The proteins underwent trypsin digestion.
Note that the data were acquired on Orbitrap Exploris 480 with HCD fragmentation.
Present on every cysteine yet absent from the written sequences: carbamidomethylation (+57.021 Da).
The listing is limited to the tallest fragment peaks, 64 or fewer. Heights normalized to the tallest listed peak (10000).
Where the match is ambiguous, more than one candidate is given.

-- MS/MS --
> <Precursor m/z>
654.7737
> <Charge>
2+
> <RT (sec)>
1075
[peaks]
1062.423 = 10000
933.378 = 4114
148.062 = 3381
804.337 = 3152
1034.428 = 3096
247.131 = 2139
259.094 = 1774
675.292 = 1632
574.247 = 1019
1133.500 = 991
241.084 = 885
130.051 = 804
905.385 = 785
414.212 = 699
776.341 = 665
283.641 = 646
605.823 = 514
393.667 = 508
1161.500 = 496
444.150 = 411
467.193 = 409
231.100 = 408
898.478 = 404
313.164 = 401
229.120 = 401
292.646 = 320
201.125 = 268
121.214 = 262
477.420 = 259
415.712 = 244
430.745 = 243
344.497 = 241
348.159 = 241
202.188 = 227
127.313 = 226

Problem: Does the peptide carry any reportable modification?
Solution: The answer is no.

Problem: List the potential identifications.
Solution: RAGECTEEEVE
Match confidence: 0.99

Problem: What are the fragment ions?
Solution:
y1-H2O 130.051
y1 148.062
y2-H2O 229.120
TE internal 231.100
EE-H2O internal 241.084
y2 247.131
EE internal 259.094
b7-H2O++ 393.667
b4 414.212
b8++ 467.193
b5 574.247
b6 675.292
a7 776.341
b7 804.337
a8 905.385
b8 933.378
a9 1034.428
b9 1062.423
a10 1133.500
b10 1161.500

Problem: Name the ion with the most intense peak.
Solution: The peak at m/z 1062.423 comes from b9, that is, the first 9 residues (RAGECTEEE), charge 1+.

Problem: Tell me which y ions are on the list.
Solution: y1 and y2.

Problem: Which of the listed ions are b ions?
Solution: b4, b5, b6, b7, b8, b9 and b10.